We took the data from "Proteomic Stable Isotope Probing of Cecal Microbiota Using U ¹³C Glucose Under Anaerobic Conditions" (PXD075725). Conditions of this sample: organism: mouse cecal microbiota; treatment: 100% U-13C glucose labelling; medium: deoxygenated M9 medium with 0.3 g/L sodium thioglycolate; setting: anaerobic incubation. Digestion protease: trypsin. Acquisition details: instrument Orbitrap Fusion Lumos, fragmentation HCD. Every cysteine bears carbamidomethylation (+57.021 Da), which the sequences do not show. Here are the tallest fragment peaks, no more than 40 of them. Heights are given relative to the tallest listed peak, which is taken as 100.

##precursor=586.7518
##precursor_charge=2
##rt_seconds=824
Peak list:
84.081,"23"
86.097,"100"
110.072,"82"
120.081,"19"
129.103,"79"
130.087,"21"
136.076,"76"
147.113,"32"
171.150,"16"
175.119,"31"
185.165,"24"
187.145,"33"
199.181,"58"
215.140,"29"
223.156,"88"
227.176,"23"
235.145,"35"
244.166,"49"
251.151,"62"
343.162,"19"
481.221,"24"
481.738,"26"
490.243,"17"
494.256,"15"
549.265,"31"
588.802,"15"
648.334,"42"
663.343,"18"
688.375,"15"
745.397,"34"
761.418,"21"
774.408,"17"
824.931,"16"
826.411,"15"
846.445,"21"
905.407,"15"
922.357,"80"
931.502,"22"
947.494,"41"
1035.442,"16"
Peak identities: 86.097: imm(L/I), 110.072: imm(H), 175.119: y_1, 223.156: a_2, 251.151: b_2, 490.243: y_3, 922.357: y_7, 1035.442: y_8
Peptide matches:
1. HISDDDWER [very strong]
Formula: C49H69N15O19
Calculated mass: 1171.4894 Da
Cleavages seen: 4 of 8
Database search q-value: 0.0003
Measured neutral mass: 1171.489 Da